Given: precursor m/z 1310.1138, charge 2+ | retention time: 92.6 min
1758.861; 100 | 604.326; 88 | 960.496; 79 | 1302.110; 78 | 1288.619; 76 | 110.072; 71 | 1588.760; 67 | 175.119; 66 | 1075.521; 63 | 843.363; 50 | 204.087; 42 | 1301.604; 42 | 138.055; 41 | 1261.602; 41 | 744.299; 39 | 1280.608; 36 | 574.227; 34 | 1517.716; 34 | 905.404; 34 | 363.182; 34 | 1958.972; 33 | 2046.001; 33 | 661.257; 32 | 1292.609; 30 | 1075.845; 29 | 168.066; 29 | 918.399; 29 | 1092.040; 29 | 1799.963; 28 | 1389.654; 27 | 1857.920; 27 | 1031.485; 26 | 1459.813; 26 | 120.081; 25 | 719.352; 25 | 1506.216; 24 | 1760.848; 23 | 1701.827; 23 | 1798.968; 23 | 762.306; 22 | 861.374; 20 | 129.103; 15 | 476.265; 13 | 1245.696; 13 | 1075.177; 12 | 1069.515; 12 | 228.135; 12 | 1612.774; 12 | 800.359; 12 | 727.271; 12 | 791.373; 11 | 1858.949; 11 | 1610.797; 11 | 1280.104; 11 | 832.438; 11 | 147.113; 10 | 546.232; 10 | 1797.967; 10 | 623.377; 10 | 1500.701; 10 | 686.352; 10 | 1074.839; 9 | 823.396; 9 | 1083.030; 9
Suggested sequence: (carb)-YTEHSTVGLAQQWDQLDQLGMR, 0.99
Modified residues: carbamylation on the N-terminus | Molecular formula: C112H171N33O38S | Precursor mass error: -2.0 ppm | Protein's organism: Homo sapiens | Order not fixed by the main ion series: Y1-E3, G20-M21
What each peak is:
1758.861; 100 y15 | 604.326; 88 y5 | 960.496; 79 y8 | 1302.110; 78 precursor-NH3 2+ 13C | 1288.619; 76 n/a | 110.072; 71 imm H | 1588.760; 67 y13 | 175.119; 66 y1 | 1075.521; 63 y9 | 843.363; 50 b7-H2O | 204.087; 42 n/a | 1301.604; 42 precursor-NH3 2+ | 138.055; 41 n/a | 1261.602; 41 y10 | 744.299; 39 b6-H2O | 1280.608; 36 n/a | 574.227; 34 b4 | 1517.716; 34 y12 | 905.404; 34 n/a | 363.182; 34 y3 | 1958.972; 33 y17 | 2046.001; 33 y18 | 661.257; 32 b5 | 1292.609; 30 n/a | 1075.845; 29 n/a | 168.066; 29 n/a | 918.399; 29 b8 | 1092.040; 29 y19 2+ | 1799.963; 28 n/a | 1389.654; 27 y11 | 1857.920; 27 y16 | 1031.485; 26 b9 | 1459.813; 26 n/a | 120.081; 25 n/a | 719.352; 25 y6 | 1506.216; 24 n/a | 1760.848; 23 n/a | 1701.827; 23 y14 | 1798.968; 23 n/a | 762.306; 22 b6 | 861.374; 20 b7 | 129.103; 15 n/a | 476.265; 13 y4 | 1245.696; 13 n/a | 1075.177; 12 n/a | 1069.515; 12 n/a | 228.135; 12 n/a | 1612.774; 12 n/a | 800.359; 12 n/a | 727.271; 12 n/a | 791.373; 11 n/a | 1858.949; 11 n/a | 1610.797; 11 n/a | 1280.104; 11 n/a | 832.438; 11 y7 | 147.113; 10 n/a | 546.232; 10 a4 | 1797.967; 10 n/a | 623.377; 10 n/a | 1500.701; 10 y12-NH3 | 686.352; 10 n/a | 1074.839; 9 n/a | 823.396; 9 n/a | 1083.030; 9 y19-H2O 2+

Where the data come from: Sample origin: Homo sapiens. For digestion, trypsin was used. Ions fragmented via HCD.